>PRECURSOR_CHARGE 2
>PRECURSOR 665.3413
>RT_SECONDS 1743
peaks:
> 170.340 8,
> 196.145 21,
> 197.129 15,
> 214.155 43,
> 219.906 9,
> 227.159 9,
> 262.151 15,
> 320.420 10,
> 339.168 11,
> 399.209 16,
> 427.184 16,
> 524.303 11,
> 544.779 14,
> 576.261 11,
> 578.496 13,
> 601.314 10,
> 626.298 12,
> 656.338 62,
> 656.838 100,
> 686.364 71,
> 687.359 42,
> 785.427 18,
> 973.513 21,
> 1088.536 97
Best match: QLN[+0.9840]STVSSLHSR
Est. probability: 99%
Modifications: deamidation on N3
Formula: C54H92N18O21
Monoisotopic mass: 1328.6684 Da
Precursor mass error: -0.3 ppm
Share of listed intensity explained: 75%
Bonds covered: 7 of 11
Protein match: RUN and FYVE domain-containing protein 2 (RUFY2, Q8WXA3)
Location: 215-226
Taxon: Homo sapiens
Order not shown by the fragments: S4-T5, S7-L9, S11-R12
Ions assigned:
656.838 → precursor-NH3(2+)
1088.536 → y10
686.364 → y6
656.338 → precursor-H2O(2+)
214.155 → a2
973.513 → y9
785.427 → y7
399.209 → y3
427.184 → b4-NH3
262.151 → y2
544.779 → y10(2+)
339.168 → b3-H2O
601.314 → y11(2+)

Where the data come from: This sample is of Homo sapiens origin. Proteins were cut into peptides with trypsin. Fragmentation by HCD.